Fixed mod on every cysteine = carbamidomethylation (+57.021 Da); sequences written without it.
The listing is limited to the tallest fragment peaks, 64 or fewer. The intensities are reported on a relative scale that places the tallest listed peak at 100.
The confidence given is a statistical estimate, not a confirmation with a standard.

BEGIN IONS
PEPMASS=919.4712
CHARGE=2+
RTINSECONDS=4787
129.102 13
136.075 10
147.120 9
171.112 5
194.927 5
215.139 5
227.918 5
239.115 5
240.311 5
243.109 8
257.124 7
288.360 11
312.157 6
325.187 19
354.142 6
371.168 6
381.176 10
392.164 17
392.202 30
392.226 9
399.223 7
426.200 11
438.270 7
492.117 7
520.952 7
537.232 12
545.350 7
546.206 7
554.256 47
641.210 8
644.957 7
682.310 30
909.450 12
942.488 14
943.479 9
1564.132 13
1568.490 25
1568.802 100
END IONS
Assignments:
942.488: y10
312.157: b3 +(pyro)-QSI
426.200: b4 +N
554.256: b5 +Q
682.310: b6 +Q
537.232: b5-NH3
325.187: internal PGIG
371.168: internal NQQ
438.270: internal PGIGI
First choice: (pyro)-QSINQQITPGIGISDGNI, 0.90
Calculated mass: 1836.9218 Da; Error: +3.3 ppm; Protein match: c-Myc-binding protein (A0A3Q0KDW1); Protein positions: 88-105; Protein's organism: Schistosoma mansoni; Neutral mass: 1836.928 Da

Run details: The sample was prepared from Schistosoma mansoni. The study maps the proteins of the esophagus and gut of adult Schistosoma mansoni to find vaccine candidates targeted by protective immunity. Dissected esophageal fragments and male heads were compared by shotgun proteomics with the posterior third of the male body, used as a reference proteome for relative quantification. The digesting enzyme was trypsin.